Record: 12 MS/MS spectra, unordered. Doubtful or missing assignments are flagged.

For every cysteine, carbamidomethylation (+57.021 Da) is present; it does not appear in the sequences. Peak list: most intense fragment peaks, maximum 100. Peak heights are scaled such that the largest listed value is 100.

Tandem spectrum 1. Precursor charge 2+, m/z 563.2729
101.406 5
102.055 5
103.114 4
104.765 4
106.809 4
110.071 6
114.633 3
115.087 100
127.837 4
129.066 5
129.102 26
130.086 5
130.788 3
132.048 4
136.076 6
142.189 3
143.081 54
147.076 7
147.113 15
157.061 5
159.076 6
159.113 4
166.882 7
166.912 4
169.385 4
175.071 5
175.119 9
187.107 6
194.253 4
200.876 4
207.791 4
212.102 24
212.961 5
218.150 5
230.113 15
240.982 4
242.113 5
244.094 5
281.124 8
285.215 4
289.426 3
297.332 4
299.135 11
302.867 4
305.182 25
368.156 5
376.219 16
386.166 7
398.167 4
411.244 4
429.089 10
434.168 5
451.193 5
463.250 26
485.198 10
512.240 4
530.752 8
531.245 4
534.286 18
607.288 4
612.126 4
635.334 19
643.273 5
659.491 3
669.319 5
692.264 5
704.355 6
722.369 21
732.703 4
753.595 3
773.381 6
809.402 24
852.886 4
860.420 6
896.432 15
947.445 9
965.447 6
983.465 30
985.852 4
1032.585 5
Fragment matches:
147.113  y(1)
218.150  y(2)
305.182  y(3)
376.219  y(4)
463.250  y(5)
534.286  y(6)
635.334  y(7)
722.369  y(8)
809.402  y(9)
896.432  y(10)
983.465  y(11)
143.081  b(1)
230.113  b(2)
129.102  y(1)-H2O
130.086  y(1)-NH3
704.355  y(8)-H2O
965.447  y(11)-H2O
212.102  b(2)-H2O
299.135  b(3)-H2O
386.166  b(4)-H2O
115.087  a(1)
147.076  internal SS-CO
157.061  internal SS-H2O
159.076  internal AS
175.071  internal SS
Best candidate: (carb)-VSSSSTASASAK
Confidence: 0.99
Close rivals: none
PTMs: carbamylation on the N-terminus
Matched intensity: 64%

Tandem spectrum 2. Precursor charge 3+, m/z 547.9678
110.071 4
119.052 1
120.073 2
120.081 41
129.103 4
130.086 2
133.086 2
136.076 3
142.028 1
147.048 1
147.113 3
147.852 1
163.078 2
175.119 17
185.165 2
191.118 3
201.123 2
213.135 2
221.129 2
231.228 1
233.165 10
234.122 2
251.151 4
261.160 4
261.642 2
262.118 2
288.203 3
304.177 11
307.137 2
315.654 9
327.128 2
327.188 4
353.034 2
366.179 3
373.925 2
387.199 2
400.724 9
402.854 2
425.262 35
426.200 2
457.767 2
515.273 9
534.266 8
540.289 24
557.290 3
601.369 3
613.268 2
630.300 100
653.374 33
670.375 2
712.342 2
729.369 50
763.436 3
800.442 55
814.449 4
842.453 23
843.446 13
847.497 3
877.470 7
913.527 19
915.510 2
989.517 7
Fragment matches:
175.119  y(1)
288.203  y(2)
425.262  y(3)
213.135  y(3)^2
540.289  y(4)
653.374  y(5)
327.188  y(5)^2
800.442  y(6)
400.724  y(6)^2
913.527  y(7)
304.177  b(2)
515.273  b(4)
630.300  b(5)
315.654  b(5)^2
729.369  b(6)
842.453  b(7)
989.517  b(8)
261.642  y(4)-H2O^2
613.268  b(5)-NH3
307.137  b(5)-NH3^2
712.342  b(6)-NH3
233.165  internal LF-CO
251.151  internal HI
261.160  internal LF
327.128  internal PND
366.179  internal LDH
426.200  internal PNDV
110.071  immonium H
120.081  immonium F
Best candidate: RFPNDVLFLDHIR
Confidence: 0.99
Close rivals: none
PTMs: none
Matched intensity: 84%

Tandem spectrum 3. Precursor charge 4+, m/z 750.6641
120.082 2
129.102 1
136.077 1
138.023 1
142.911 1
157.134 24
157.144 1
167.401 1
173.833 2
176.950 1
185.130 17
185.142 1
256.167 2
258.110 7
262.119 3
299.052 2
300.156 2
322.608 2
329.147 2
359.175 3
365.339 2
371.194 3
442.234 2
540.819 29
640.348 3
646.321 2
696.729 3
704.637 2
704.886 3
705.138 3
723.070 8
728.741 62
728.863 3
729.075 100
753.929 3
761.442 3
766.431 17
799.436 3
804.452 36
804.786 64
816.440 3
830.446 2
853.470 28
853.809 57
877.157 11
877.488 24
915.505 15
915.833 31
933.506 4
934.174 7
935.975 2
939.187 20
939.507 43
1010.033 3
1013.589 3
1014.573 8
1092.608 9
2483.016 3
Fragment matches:
540.819  y(10)^2
753.929  y(14)^2
1092.608  y(20)^2
728.741  y(20)^3
766.431  y(21)^3
804.452  y(22)^3
853.470  y(23)^3
877.157  y(24)^3
915.505  y(25)^3
939.187  y(26)^3
704.637  y(26)^4
185.130  b(2)
256.167  b(3)
371.194  b(4)
442.234  b(5)
816.440  b(8)
640.348  y(12)-NH3^2
157.134  a(2)
258.110  internal ADA
262.119  internal FN
300.156  internal IAD
120.082  immonium F
704.886  y(26)^4 isotope
705.138  y(26)^4 2nd isotope
729.075  y(20)^3 isotope
804.786  y(22)^3 isotope
853.809  y(23)^3 isotope
877.488  y(24)^3 isotope
915.833  y(25)^3 isotope
Best candidate: AIADAFNLPSSHLRPITDSPVLGAQRPR
Confidence: 0.90
Close rivals: none
PTMs: none
Matched intensity: 83%

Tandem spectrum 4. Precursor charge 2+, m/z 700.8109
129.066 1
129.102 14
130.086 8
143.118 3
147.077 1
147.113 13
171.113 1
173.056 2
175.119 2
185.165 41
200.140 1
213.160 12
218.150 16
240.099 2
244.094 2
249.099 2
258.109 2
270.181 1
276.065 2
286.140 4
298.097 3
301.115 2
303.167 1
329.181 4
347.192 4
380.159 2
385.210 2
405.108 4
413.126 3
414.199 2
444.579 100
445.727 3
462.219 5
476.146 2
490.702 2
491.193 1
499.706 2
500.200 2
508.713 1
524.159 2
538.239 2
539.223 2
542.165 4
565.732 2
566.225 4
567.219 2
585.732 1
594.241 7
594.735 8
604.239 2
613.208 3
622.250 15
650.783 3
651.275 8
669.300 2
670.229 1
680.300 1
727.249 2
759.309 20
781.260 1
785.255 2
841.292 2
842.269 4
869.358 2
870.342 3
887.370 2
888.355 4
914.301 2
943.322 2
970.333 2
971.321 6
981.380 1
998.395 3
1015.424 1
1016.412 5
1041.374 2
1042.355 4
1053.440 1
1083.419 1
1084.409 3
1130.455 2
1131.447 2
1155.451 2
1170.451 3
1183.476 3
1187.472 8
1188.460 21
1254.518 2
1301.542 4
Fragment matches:
147.113  y(1)
218.150  y(2)
347.192  y(3)
462.219  y(4)
622.250  y(5)
759.309  y(6)
380.159  y(6)^2
887.370  y(7)
1016.412  y(8)
508.713  y(8)^2
1131.447  y(9)
566.225  y(9)^2
1188.460  y(10)
594.735  y(10)^2
1301.542  y(11)
651.275  y(11)^2
213.160  b(2)
270.181  b(3)
385.210  b(4)
1183.476  b(10)
1254.518  b(11)
129.102  y(1)-H2O
130.086  y(1)-NH3
200.140  y(2)-H2O
329.181  y(3)-H2O
604.239  y(5)-H2O
869.358  y(7)-H2O
870.342  y(7)-NH3
998.395  y(8)-H2O
499.706  y(8)-H2O^2
500.200  y(8)-NH3^2
1170.451  y(10)-H2O
585.732  y(10)-H2O^2
185.165  a(2)
143.118  internal LG-CO
171.113  internal LG
173.056  internal GD
258.109  internal Q(deam)Q
276.065  internal CD
286.140  internal LGD
298.097  internal HC
405.108  internal CDE
413.126  internal HCD
476.146  internal CDEA
542.165  internal HCDE
Best candidate: VLGDQ(deam)QHCDEAK
Confidence: 0.90
Close rivals: VLGDQQ(deam)HCDEAK (confidence 0.05)
PTMs: deamidation on Q5
Matched intensity: 57%

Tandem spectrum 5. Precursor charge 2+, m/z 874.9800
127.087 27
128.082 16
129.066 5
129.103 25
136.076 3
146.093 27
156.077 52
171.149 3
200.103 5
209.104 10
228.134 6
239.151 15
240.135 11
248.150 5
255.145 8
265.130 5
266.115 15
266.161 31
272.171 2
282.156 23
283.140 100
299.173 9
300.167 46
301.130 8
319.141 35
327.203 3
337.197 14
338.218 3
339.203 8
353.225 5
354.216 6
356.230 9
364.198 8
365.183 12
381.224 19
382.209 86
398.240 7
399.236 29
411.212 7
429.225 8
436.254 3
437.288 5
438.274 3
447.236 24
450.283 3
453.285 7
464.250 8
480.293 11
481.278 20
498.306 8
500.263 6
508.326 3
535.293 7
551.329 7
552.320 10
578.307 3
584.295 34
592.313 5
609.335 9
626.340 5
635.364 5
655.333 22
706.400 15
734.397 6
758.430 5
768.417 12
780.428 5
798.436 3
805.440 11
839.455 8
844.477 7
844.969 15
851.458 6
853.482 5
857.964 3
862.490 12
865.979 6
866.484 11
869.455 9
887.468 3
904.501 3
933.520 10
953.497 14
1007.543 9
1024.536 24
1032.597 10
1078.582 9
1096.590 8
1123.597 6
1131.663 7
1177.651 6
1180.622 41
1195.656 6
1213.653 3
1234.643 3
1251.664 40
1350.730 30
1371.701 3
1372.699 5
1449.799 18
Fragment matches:
156.077  y(1)
319.141  y(2)
447.236  y(3)
584.295  y(4)
655.333  y(5)
768.417  y(6)
839.455  y(7)
953.497  y(8)
1024.536  y(9)
1123.597  y(10)
1180.622  y(11)
1251.664  y(12)
626.340  y(12)^2
1350.730  y(13)
1449.799  y(14)
300.167  b(2)
399.236  b(3)
498.306  b(4)
301.130  y(2)-H2O
429.225  y(3)-H2O
1234.643  y(12)-NH3
282.156  b(2)-H2O
283.140  b(2)-NH3
381.224  b(3)-H2O
382.209  b(3)-NH3
480.293  b(4)-H2O
481.278  b(4)-NH3
551.329  b(5)-H2O
552.320  b(5)-NH3
609.335  b(6)-NH3
272.171  a(2)
865.979  precursor-H2O^2
129.066  internal AG
209.104  internal AH
228.134  internal VAG
266.161  internal HK
299.173  internal NAL
327.203  internal VVAG
337.197  internal AHK
450.283  internal LAHK
500.263  internal AHKY
136.076  immonium Y
866.484  precursor-H2O^2 isotope
Best candidate: (carb)-QKVVAGVANALAHKYH
Confidence: 0.90
Close rivals: QK(carb)VVAGVANALAHKYH (confidence 0.10)
PTMs: carbamylation on the N-terminus
Matched intensity: 65%

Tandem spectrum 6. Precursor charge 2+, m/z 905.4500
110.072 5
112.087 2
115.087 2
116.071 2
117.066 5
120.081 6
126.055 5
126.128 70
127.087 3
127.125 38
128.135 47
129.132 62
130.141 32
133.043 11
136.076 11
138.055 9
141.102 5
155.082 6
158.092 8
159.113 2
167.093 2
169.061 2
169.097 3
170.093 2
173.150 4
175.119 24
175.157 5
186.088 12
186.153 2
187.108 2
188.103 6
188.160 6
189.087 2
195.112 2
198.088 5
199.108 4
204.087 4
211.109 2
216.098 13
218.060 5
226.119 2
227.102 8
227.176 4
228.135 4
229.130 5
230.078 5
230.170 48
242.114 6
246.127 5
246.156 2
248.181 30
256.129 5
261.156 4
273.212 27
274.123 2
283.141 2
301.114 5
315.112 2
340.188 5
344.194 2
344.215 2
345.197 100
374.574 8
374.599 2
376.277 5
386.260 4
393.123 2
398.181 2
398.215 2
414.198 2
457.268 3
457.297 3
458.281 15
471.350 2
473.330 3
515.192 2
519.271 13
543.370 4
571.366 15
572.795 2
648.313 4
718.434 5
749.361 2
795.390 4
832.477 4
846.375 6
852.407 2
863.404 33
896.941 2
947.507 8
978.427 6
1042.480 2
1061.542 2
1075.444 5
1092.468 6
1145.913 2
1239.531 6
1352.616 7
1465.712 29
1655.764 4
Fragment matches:
175.119  y(1)
246.156  y(2)
519.271  y(4)
648.313  y(5)
749.361  y(6)
863.404  y(7)
978.427  y(8)
1092.468  y(9)
1239.531  y(10)
1352.616  y(11)
1465.712  y(12)
344.194  b(3)
158.092  y(1)-NH3
229.130  y(2)-NH3
846.375  y(7)-NH3
1075.444  y(9)-NH3
112.087  immonium R-NH3
120.081  immonium F
133.043  immonium C(cam)
Best candidate: TKNLLFNDNTECLAR with an M+1 precursor
Confidence: 0.90
Close rivals: none
PTMs: only the fixed ones
Matched intensity: 19%

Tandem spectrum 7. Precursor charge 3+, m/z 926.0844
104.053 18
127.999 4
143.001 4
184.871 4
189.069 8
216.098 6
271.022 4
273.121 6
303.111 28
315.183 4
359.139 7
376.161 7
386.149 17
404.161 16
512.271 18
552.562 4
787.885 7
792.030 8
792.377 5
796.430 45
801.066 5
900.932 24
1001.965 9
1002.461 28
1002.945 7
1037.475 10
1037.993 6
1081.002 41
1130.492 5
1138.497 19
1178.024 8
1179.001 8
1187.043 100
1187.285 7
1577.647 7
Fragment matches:
512.271  y(5)
796.430  y(8)
900.932  y(17)^2
1001.965  y(19)^2
1037.475  y(20)^2
1081.002  y(21)^2
1187.043  y(23)^2
189.069  b(2)
303.111  b(3)
404.161  b(4)
1178.024  y(23)-H2O^2
386.149  b(4)-H2O
376.161  a(4)
216.098  internal NT
104.053  immonium M
Best candidate: MGNTPDSASDNLGFRCAADAGRPPGEL
Confidence: 0.90
Close rivals: none
PTMs: only the fixed ones
Matched intensity: 70%

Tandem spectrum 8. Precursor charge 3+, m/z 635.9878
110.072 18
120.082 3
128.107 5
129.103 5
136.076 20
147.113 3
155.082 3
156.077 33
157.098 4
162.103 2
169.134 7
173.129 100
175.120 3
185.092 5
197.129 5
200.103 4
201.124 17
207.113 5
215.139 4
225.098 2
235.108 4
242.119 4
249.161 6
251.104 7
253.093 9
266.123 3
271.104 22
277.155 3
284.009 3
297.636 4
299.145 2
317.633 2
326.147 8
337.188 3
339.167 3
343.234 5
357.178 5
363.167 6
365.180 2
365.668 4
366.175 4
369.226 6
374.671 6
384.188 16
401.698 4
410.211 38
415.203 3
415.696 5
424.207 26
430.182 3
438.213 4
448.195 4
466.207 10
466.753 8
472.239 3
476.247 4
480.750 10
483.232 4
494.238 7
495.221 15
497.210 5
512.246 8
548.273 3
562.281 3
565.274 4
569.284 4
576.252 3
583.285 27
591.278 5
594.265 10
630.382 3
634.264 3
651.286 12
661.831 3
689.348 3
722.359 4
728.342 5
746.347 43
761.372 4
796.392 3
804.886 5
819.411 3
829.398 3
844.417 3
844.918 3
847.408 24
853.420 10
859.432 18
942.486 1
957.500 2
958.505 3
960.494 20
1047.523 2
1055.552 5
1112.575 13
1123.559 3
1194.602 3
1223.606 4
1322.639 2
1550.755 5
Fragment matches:
156.077  y(1)
271.104  y(2)
384.188  y(3)
512.246  y(4)
583.285  y(5)
746.347  y(6)
859.432  y(7)
958.505  y(8)
1055.552  y(9)
1112.575  y(10)
689.348  y(12)^2
761.372  y(14)^2
804.886  y(15)^2
853.420  y(16)^2
569.284  y(16)^3
201.124  b(2)
1047.523  b(11)
253.093  y(2)-H2O
366.175  y(3)-H2O
494.238  y(4)-H2O
495.221  y(4)-NH3
565.274  y(5)-H2O
728.342  y(6)-H2O
548.273  y(10)-NH3^2
1223.606  y(11)-NH3
844.417  y(16)-H2O^2
173.129  a(2)
155.082  internal GP
157.098  internal PS-CO
169.134  internal PV-CO
185.092  internal PS
197.129  internal PV
200.103  internal AQ
207.113  internal YA-CO
225.098  internal SH
235.108  internal YA
249.161  internal IY-CO
266.123  internal HQ
277.155  internal IY
357.178  internal QLD
363.167  internal YAQ
466.207  internal PSGSH
594.265  internal PSGSHQ
110.072  immonium H
136.076  immonium Y
844.918  y(16)-H2O^2 isotope
Best candidate: SLPSGSHQGPVIYAQLDH
Confidence: 0.99
Close rivals: none
PTMs: none
Matched intensity: 63%

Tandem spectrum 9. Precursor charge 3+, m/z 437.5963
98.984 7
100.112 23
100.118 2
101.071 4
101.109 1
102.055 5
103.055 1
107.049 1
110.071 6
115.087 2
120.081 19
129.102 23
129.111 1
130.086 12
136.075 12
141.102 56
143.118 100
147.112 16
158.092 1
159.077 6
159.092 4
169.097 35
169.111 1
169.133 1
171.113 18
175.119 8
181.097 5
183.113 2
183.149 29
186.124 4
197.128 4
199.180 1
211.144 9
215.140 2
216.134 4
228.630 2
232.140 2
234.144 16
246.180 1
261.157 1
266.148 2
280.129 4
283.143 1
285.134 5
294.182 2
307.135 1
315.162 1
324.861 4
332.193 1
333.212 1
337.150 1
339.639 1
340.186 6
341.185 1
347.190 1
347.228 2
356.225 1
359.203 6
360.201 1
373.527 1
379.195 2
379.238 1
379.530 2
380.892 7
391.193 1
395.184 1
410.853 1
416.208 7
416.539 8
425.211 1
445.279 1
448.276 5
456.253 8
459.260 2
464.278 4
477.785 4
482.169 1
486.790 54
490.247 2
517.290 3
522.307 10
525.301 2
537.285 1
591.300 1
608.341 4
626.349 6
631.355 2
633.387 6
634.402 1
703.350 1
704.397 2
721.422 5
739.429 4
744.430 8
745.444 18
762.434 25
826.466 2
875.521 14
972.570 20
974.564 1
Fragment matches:
147.112  y(1)
234.144  y(2)
347.228  y(3)
171.113  b(1)
129.102  y(1)-H2O
130.086  y(1)-NH3
216.134  y(2)-H2O
360.201  b(7)-H2O^2
143.118  a(1)
266.148  internal PAP
Best candidate: (ac)-KPAPIMGVKLSK
Confidence: 0.45
Close rivals: K(ac)PAPIMGVKLSK (confidence 0.05); TLRFAFRASLK with an M+1 precursor (confidence 0.05)

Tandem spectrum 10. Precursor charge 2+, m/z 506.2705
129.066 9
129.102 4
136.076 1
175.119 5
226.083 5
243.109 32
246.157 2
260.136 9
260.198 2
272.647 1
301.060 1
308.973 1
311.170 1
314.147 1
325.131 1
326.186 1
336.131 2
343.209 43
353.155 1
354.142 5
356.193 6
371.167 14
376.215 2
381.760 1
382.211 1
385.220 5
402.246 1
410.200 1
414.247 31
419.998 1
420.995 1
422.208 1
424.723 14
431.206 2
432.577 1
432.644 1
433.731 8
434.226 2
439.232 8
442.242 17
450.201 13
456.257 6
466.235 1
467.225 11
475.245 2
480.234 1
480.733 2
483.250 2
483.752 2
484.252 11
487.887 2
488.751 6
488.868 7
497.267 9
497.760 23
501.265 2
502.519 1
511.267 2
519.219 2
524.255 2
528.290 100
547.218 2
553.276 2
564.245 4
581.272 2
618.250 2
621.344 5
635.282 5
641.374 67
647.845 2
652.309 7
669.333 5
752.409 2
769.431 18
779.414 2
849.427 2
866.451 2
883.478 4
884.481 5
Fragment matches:
175.119  y(1)
246.157  y(2)
343.209  y(3)
414.247  y(4)
528.290  y(5)
641.374  y(6)
769.431  y(7)
385.220  y(7)^2
883.478  y(8)
442.242  y(8)^2
129.066  b(2)
243.109  b(3)
371.167  b(4)
484.252  b(5)
669.333  b(7)
326.186  y(3)-NH3
511.267  y(5)-NH3
752.409  y(7)-NH3
866.451  y(8)-NH3
433.731  y(8)-NH3^2
226.083  b(3)-NH3
353.155  b(4)-H2O
354.142  b(4)-NH3
467.225  b(5)-NH3
581.272  b(6)-NH3
652.309  b(7)-NH3
456.257  a(5)
497.267  precursor-H2O^2
497.760  precursor-NH3^2
314.147  internal ANQ
356.193  internal NQL
884.481  y(8) isotope
Best candidate: GANQLNAPAR
Confidence: 0.99
Close rivals: none
PTMs: none
Matched intensity: 78%

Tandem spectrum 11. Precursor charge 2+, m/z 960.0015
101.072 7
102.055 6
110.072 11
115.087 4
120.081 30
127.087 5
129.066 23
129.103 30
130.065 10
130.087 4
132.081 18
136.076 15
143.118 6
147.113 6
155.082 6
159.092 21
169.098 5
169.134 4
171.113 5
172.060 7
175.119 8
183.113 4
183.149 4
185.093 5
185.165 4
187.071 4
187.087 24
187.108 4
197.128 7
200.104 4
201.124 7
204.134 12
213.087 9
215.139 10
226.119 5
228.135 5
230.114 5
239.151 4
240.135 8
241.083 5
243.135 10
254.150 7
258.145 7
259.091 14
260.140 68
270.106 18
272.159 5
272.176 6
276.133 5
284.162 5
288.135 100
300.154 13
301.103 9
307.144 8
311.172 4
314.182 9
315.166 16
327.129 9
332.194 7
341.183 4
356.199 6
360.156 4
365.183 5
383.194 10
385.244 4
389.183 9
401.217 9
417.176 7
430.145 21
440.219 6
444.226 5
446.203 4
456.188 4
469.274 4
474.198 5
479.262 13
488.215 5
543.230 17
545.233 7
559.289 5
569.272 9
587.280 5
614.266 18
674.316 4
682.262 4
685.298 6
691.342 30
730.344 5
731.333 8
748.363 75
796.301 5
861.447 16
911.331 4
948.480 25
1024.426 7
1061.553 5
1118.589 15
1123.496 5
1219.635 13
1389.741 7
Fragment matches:
204.134  y(2)
332.194  y(3)
479.262  y(4)
691.342  y(6)
748.363  y(7)
861.447  y(8)
948.480  y(9)
1118.589  y(11)
1219.635  y(12)
1389.741  y(14)
288.135  b(2)
401.217  b(3)
587.280  b(5)
187.108  y(2)-NH3
314.182  y(3)-H2O
315.166  y(3)-NH3
674.316  y(6)-NH3
731.333  y(7)-NH3
569.272  b(5)-H2O
260.140  a(2)
559.289  a(5)
127.087  internal GP-CO
143.118  internal GL-CO
155.082  internal GP
171.113  internal GL
183.113  internal LS-H2O
185.093  internal PD-CO
187.071  internal EG
197.128  internal LT-H2O
201.124  internal LS
213.087  internal PD
215.139  internal LT
240.135  internal GLS-H2O
243.135  internal IE
254.150  internal GLT-H2O
258.145  internal GLS
272.159  internal GLT
276.133  internal FQ
300.154  internal IEG
360.156  internal PDF
383.194  internal IGPD
385.244  internal LTGL
417.176  internal GPDF
488.215  internal PDFQ
101.072  immonium Q
102.055  immonium E
120.081  immonium F
159.092  immonium W
Best candidate: TWIEGLTGLSIGPDFQKG
Confidence: 0.99
Close rivals: none
PTMs: none
Matched intensity: 61%

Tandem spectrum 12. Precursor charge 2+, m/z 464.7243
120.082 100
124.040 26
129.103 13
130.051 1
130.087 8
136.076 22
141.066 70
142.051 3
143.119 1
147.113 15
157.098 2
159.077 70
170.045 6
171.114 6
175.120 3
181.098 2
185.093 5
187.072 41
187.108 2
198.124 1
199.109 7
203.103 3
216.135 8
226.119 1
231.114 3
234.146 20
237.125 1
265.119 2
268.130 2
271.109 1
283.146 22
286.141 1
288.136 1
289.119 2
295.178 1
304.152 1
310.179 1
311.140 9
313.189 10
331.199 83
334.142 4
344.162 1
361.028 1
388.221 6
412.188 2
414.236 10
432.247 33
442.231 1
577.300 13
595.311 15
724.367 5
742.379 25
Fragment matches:
147.113  y(1)
234.146  y(2)
331.199  y(3)
432.247  y(4)
595.311  y(5)
742.379  y(6)
187.072  b(2)
334.142  b(3)
129.103  y(1)-H2O
130.087  y(1)-NH3
216.135  y(2)-H2O
313.189  y(3)-H2O
414.236  y(4)-H2O
577.300  y(5)-H2O
724.367  y(6)-H2O
159.077  a(2)
157.098  internal PS-CO
171.114  internal TP-CO
181.098  internal TP-H2O
185.093  internal PS
199.109  internal TP
237.125  internal YT-CO
265.119  internal YT
268.130  internal TPS-H2O
283.146  internal FY-CO
286.141  internal TPS
311.140  internal FY
412.188  internal FYT
120.082  immonium F
136.076  immonium Y
Best candidate: GEFYTPSK
Confidence: 0.99
Close rivals: none
PTMs: none
Matched intensity: 80%

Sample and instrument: organism=Homo sapiens. Fragmentation: HCD.